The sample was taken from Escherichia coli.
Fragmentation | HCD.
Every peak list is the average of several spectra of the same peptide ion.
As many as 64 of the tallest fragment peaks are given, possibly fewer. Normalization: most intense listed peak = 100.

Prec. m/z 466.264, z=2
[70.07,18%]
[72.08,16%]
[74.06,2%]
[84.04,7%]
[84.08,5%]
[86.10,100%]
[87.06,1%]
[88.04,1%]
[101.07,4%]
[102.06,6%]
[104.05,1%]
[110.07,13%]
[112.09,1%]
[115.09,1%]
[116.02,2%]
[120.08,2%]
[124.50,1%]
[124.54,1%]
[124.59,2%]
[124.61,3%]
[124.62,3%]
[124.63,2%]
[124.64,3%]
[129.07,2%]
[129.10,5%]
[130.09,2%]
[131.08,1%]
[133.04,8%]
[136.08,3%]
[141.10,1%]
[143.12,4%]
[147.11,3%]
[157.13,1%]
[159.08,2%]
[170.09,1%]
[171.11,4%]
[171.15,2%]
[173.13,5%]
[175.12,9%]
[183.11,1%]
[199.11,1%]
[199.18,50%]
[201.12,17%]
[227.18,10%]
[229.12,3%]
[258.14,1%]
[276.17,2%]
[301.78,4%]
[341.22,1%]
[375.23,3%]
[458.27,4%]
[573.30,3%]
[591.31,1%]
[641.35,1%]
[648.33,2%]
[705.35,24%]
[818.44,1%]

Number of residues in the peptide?
It contains 9 residues.

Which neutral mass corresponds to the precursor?
The calculation (m/z − 1.00728) × 2 returns 930.513 Da.

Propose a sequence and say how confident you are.
LLGGSEVTR (99%)

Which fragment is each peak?
72.08 [Imm-V] | 74.06 [Imm-T] | 84.04 [Imm-E-H2O] | 86.10 [Imm-L/I] | 102.06 [Imm-E] | 112.09 [Imm-R-NH3] | 143.12 [LG-CO internal] | 171.11 [LG internal] | 173.13 [VT-CO internal] | 175.12 [y1] | 183.11 [VT-H2O internal] | 199.18 [a2] | 201.12 [VT internal] | 227.18 [b2] | 229.12 [EV internal] | 276.17 [y2] | 341.22 [b4] | 375.23 [y3] | 573.30 [y5-H2O] | 591.31 [y5] | 648.33 [y6] | 705.35 [y7] | 818.44 [y8]